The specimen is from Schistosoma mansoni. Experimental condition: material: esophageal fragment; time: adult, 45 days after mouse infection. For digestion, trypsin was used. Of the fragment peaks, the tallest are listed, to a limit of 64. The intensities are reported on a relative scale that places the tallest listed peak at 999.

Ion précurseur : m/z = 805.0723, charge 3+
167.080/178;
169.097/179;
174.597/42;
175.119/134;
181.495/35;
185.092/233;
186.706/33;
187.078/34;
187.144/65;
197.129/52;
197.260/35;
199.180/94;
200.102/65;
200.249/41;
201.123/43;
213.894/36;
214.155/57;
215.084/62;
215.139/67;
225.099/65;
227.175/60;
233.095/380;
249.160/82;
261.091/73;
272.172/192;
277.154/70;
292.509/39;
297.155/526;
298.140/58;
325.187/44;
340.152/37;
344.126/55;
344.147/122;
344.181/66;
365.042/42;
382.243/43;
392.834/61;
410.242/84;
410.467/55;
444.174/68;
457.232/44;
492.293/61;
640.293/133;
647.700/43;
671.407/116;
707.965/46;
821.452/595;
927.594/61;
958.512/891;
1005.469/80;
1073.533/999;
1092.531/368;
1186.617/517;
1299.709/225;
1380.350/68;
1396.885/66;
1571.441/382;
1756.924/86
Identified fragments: y1 +R (175.119) | y4 +VFA (492.293) | y7 +SEI (821.452) | y8 +H (958.512) | y9 +N[Deamidated] (1073.533) | y10 +L (1186.617) | y11 +L (1299.709) | b2 +EM (261.091) | b3-H2O (344.126) | a2 (233.095) | internal-PA (169.097) | internal-IL-CO (199.180) | internal-AQ (200.102) | internal-HS (225.099) | internal-IL (227.175) | internal-PAQ (297.155) | internal-IDD (344.147) | internal-PAQI (410.242) | internal-IDDI (457.232) | internal-PAQIDD (640.293)
Candidates:
  EMTPAQIDDILLN[Deamidated]HSEIVFAR, 0.90
Modifications: deamidation on N13
Molecular formula: C106H169N27O35S
Mass error: -1.8 ppm
Measured neutral mass: 2412.195 Da
Stretches of unproven order: E1-M2, T3-I10, S15-I17, V18-A20